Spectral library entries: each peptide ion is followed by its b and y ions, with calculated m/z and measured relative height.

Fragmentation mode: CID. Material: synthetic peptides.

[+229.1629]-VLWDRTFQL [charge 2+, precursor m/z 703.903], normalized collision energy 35
x=329.239 ab=40 ann=b1+ | x=442.323 ab=31 ann=b2+ | x=450.269 ab=17 ann=b5++ | x=483.246 ab=11 ann=y7++ | x=500.793 ab=11 ann=b6++ | x=574.327 ab=17 ann=b7++
x=628.402 ab=17 ann=b3+ | x=638.356 ab=71 ann=b8++ | x=664.378 ab=97 ann=y5+ | x=743.429 ab=100 ann=b4+ | x=779.405 ab=14 ann=y6+ | x=965.484 ab=54 ann=y7+
x=1078.568 ab=74 ann=y8+ | x=1147.646 ab=6 ann=b7+

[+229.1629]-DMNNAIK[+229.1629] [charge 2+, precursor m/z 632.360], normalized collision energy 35
x=345.197 ab=36 ann=b1+ | x=376.276 ab=100 ann=y1+ | x=394.745 ab=3 ann=y5++ | x=460.265 ab=21 ann=y6++ | x=476.238 ab=21 ann=b2+ | x=489.360 ab=39 ann=y2+
x=560.397 ab=42 ann=y3+ | x=590.281 ab=55 ann=b3+ | x=674.440 ab=24 ann=y4+ | x=704.323 ab=21 ann=b4+ | x=775.361 ab=30 ann=b5+ | x=788.483 ab=27 ann=y5+
x=888.445 ab=36 ann=b6+ | x=919.523 ab=36 ann=y6+

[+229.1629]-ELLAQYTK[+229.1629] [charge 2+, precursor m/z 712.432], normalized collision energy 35
x=359.213 ab=48 ann=b1+ | x=376.276 ab=23 ann=y1+ | x=472.297 ab=62 ann=b2+ | x=476.787 ab=3 ann=y6++ | x=477.323 ab=35 ann=y2+ | x=585.381 ab=76 ann=b3+
x=640.387 ab=55 ann=y3+ | x=656.418 ab=50 ann=b4+ | x=768.445 ab=47 ann=y4+ | x=784.477 ab=52 ann=b5+ | x=839.482 ab=100 ann=y5+ | x=947.540 ab=27 ann=b6+
x=952.567 ab=55 ann=y6+ | x=1048.588 ab=13 ann=b7+ | x=1065.651 ab=42 ann=y7+

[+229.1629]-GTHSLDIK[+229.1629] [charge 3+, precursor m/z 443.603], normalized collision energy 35
x=245.184 ab=1 ann=y2++ | x=263.153 ab=25 ann=b3++ | x=306.669 ab=72 ann=b4++ | x=359.239 ab=1 ann=y4++ | x=363.211 ab=27 ann=b5++ | x=376.276 ab=61 ann=y1+
x=388.239 ab=4 ann=b2+ | x=402.755 ab=4 ann=y5++ | x=420.724 ab=100 ann=b6++ | x=471.285 ab=1 ann=y6++ | x=477.266 ab=20 ann=b7++ | x=489.360 ab=50 ann=y2+
x=521.808 ab=14 ann=y7++ | x=525.298 ab=27 ann=b3+ | x=604.387 ab=82 ann=y3+ | x=612.330 ab=6 ann=b4+ | x=717.471 ab=17 ann=y4+ | x=804.503 ab=5 ann=y5+
x=840.441 ab=2 ann=b6+

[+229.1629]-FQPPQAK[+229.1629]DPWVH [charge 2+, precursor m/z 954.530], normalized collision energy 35
x=377.239 ab=13 ann=b1+ | x=441.224 ab=1 ann=y3+ | x=505.297 ab=42 ann=b2+ | x=538.277 ab=39 ann=y4+ | x=602.350 ab=2 ann=b3+ | x=628.382 ab=3 ann=b7++
x=653.304 ab=4 ann=y5+ | x=685.895 ab=100 ann=b8++ | x=702.385 ab=12 ann=y10++ | x=734.422 ab=2 ann=b9++ | x=766.415 ab=2 ann=y11++ | x=827.461 ab=48 ann=b5+
x=876.995 ab=75 ann=b11++ | x=898.498 ab=6 ann=b6+ | x=1010.562 ab=3 ann=y6+ | x=1081.599 ab=4 ann=y7+ | x=1255.756 ab=7 ann=b7+ | x=1306.711 ab=5 ann=y9+
x=1370.783 ab=83 ann=b8+ | x=1403.763 ab=39 ann=y10+ | x=1531.822 ab=1 ann=y11+ | x=1653.915 ab=1 ann=b10+ | x=1752.984 ab=6 ann=b11+

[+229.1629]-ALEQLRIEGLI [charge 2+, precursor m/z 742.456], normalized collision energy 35
x=301.207 ab=13 ann=b1+ | x=302.207 ab=1 ann=y3+ | x=414.291 ab=13 ann=b2+ | x=471.293 ab=27 ann=y8++ | x=527.335 ab=13 ann=b7++ | x=535.814 ab=3 ann=y9++
x=543.334 ab=17 ann=b3+ | x=544.334 ab=7 ann=y5+ | x=591.856 ab=81 ann=b8++ | x=620.367 ab=43 ann=b9++ | x=671.393 ab=23 ann=b4+ | x=676.909 ab=100 ann=b10++
x=700.435 ab=10 ann=y6+ | x=784.477 ab=10 ann=b5+ | x=813.519 ab=4 ann=y7+ | x=940.578 ab=3 ann=b6+ | x=941.578 ab=14 ann=y8+ | x=1053.662 ab=3 ann=b7+
x=1070.620 ab=11 ann=y9+ | x=1182.704 ab=1 ann=b8+ | x=1183.704 ab=13 ann=y10+ | x=1239.726 ab=1 ann=b9+

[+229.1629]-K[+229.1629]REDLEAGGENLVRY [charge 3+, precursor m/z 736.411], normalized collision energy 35
x=338.182 ab=2 ann=y2+ | x=372.268 ab=6 ann=b2++ | x=436.790 ab=7 ann=b3++ | x=437.251 ab=9 ann=y3+ | x=494.303 ab=100 ann=b4++ | x=550.335 ab=7 ann=y4+
x=554.275 ab=4 ann=y10++ | x=587.428 ab=4 ann=b1+ | x=610.817 ab=2 ann=y11++ | x=615.366 ab=35 ann=b6++ | x=650.885 ab=7 ann=b7++ | x=664.378 ab=17 ann=y5+
x=668.331 ab=4 ann=y12++ | x=679.396 ab=13 ann=b8++ | x=707.906 ab=13 ann=b9++ | x=743.529 ab=2 ann=b2+ | x=772.428 ab=28 ann=b10++ | x=793.420 ab=4 ann=y6+
x=829.449 ab=44 ann=b11++ | x=850.442 ab=4 ann=y7+ | x=872.572 ab=13 ann=b3+ | x=885.991 ab=28 ann=b12++ | x=907.463 ab=11 ann=y8+ | x=935.525 ab=15 ann=b13++
x=978.500 ab=19 ann=y9+ | x=987.599 ab=2 ann=b4+ | x=1013.576 ab=2 ann=b14++ | x=1107.543 ab=6 ann=y10+ | x=1220.627 ab=35 ann=y11+ | x=1335.654 ab=4 ann=y12+

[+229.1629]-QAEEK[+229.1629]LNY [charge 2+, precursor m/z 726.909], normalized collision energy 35
x=358.229 ab=14 ann=b1+ | x=429.266 ab=6 ann=b2+ | x=522.808 ab=25 ann=b5++ | x=558.308 ab=15 ann=b3+ | x=579.350 ab=28 ann=b6++ | x=636.372 ab=100 ann=b7++
x=687.351 ab=13 ann=b4+ | x=766.466 ab=13 ann=y4+ | x=895.509 ab=13 ann=y5+ | x=1024.551 ab=8 ann=y6+ | x=1044.609 ab=2 ann=b5+ | x=1095.588 ab=23 ann=y7+
x=1157.693 ab=1 ann=b6+